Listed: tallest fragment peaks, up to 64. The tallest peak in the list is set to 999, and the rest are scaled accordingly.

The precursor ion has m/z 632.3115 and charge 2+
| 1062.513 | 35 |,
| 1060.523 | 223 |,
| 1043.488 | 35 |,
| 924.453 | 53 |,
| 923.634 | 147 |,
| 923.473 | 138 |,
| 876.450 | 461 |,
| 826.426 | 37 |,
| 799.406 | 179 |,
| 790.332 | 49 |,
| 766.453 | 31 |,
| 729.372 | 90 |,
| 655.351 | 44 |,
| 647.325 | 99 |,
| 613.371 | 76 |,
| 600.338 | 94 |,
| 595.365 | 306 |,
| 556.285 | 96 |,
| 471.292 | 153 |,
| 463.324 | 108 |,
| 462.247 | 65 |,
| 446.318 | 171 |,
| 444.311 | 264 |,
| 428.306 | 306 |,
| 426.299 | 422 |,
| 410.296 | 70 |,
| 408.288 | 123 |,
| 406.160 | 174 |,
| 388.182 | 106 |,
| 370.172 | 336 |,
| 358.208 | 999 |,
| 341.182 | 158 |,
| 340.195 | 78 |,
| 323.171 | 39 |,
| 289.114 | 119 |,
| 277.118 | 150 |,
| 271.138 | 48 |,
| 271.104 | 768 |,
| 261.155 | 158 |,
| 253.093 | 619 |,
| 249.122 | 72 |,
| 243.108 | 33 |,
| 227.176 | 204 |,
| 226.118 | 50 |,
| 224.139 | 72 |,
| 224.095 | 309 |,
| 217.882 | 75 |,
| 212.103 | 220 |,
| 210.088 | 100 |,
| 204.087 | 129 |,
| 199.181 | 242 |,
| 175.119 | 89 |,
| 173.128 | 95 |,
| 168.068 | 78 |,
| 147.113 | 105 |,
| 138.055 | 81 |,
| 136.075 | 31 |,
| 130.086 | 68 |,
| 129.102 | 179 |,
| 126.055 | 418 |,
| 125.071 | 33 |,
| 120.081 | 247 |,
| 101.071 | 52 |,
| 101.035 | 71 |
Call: [Carbamyl]-GSTVFEELPNK
How sure: favoured
Observed mass: 1262.608 Da
Ions assigned: y1+ 147.11, y2+ 261.16, y3+ 358.21, y4+ 471.29, y5+ 600.34, y6+ 729.37, y7+ 876.45, b1+ 101.04, b3+ 289.11, b4+ 388.18, y1-H2O+ 129.10, y1-NH3+ 130.09, y3-H2O+ 340.20, y3-NH3+ 341.18, b3-H2O+ 271.10, b4-H2O+ 370.17, internal-FEE 406.16, imm(F) 120.08

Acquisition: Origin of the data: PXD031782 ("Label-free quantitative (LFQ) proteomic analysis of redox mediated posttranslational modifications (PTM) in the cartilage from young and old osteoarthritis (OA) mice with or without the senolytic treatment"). The sample analysed here came from Mus musculus. The study asks whether intra-articular senolytic treatment (UBX0101, a p53/MDM2 interaction inhibitor) changes oxidative post-translational modifications (advanced glycation and lipoxidation end products) and protein abundance in knee joint cartilage of young and aged mice with surgically induced osteoarthritis. Young (10 week) and aged (19 month) male mice received anterior cruciate ligament transection and then vehicle or UBX0101 injections, and cartilage proteins were analysed by label-free proteomics. Sample conditions: strain: C57BL/6; material: knee joint cartilage; health: osteoarthritis (anterior cruciate ligament transection). Proteolysis was carried out with trypsin. Mass spectrometer used: Q Exactive HF.